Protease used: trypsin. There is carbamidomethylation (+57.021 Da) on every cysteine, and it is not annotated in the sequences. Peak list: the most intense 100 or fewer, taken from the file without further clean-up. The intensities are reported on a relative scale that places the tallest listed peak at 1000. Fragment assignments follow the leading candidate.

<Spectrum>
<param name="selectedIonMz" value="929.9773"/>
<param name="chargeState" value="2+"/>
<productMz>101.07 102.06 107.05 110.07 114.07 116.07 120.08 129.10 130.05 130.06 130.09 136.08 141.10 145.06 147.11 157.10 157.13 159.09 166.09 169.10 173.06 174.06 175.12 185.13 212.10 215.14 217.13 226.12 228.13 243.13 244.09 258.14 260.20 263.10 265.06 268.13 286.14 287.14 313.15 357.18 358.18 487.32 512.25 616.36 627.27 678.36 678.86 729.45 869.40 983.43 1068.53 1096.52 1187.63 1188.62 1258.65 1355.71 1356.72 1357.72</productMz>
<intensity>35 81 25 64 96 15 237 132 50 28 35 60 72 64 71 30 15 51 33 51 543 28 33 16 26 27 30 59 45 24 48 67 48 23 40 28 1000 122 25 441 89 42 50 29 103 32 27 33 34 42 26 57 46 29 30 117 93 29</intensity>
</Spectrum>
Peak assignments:
| m/z | ion |
|---|---|
| 286.14 | b2 |
| 173.06 | b1 |
| 357.18 | b3 |
| 120.08 | F immonium |
| 129.10 | y1-H2O |
| 287.14 | b2 13C |
| 1355.71 | y13 |
| 1356.72 | y13 13C |
| 358.18 | b3 13C |
| 102.06 | E immonium |
| 141.10 | internal PA-CO |
| 147.11 | y1 |
| 258.14 | a2 |
| 145.06 | a1 |
| 226.12 | internal PAG |
| 169.10 | internal PA |
| 512.25 | internal PAGSAQ |
| 260.20 | y2 |
| 244.09 | internal QD |
| 1187.63 | y11 |
| 228.13 | internal NL |
| 487.32 | y4 |
| 130.09 | y1-NH3 |
| 101.07 | Q immonium |
| 729.45 | y6 |
| 678.36 | y13²⁺ |
| 1258.65 | y12 |
| 1188.62 | y11 13C |
| 616.36 | y5 |
| 1357.72 | y13 13C2 |
| 268.13 | b2-H2O |
| 174.06 | b1 13C |
| 215.14 | internal IE-CO |
| 678.86 | y13²⁺ 13C |
| 313.15 | internal PAGS |
| 243.13 | internal IE |
| 185.13 | internal LA |
| 157.13 | internal LA-CO |
Top candidate: [Carbamyl]-ELAFPAGSAQDIENLIK
Confidence in the match: probable, 90%
PTMs: carbamylation on the N-terminus | Chemical formula: C82H131N21O28 | Calculated mass: 1857.9472 Da | Explained intensity: 82% | Cleavages seen: 11 of 16 | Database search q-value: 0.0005 | Precursor neutral mass: 1857.940 Da | Order not fixed by the main ion series: G7-D11, N14-L15